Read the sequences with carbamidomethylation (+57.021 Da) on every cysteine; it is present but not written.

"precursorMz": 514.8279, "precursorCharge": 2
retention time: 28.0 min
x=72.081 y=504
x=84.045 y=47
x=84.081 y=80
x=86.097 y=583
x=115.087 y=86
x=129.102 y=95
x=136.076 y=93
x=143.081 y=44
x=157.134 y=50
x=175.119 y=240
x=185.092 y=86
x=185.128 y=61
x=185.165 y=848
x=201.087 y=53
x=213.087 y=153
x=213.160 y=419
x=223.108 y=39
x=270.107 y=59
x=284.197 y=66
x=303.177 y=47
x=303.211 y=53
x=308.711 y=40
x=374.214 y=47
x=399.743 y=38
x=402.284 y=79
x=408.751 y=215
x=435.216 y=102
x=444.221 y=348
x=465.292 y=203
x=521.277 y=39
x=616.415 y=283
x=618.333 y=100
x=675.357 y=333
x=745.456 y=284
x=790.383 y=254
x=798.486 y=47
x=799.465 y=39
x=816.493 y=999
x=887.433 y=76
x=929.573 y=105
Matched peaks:
175.119,y1
303.211,y2
402.284,y3
616.415,y5
308.711,y5²⁺
745.456,y6
816.493,y7
408.751,y7²⁺
929.573,y8
465.292,y8²⁺
213.160,b2
284.197,b3
798.486,y7-H2O
799.465,y7-NH3
399.743,y7-H2O²⁺
185.165,a2
157.134,int(LA-CO)
185.128,int(LA)
201.087,int(AE)
72.081,immonium V
84.045,immonium E-H2O
84.081,immonium K-NH3
86.097,immonium L/I
Peptide: VLAETLVKR
Conf.: 99%
PTMs: none | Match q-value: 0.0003 | Neutral mass: 1027.641 Da
Likely also present: AAPDGPFAGAR, 2+, precursor 515.26. Ions: b2 143.081, y3 303.177, y4 374.214, y6 618.333, y7 675.357, y8 790.383, y9 887.433

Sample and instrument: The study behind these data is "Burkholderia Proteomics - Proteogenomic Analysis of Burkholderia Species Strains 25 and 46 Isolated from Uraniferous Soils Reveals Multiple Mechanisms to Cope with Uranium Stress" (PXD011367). Origin (species): Burkholderia sp. H5.7(2011). Sample conditions: strain: SRS-46; genome: SAMN08567954; material: cells; treatment: uranyl nitrate; dose: 1000 µM uranium; time: 1 day; medium: 4 M medium with 0.04% yeast extract. Digestion: trypsin. Instrument | Q Exactive.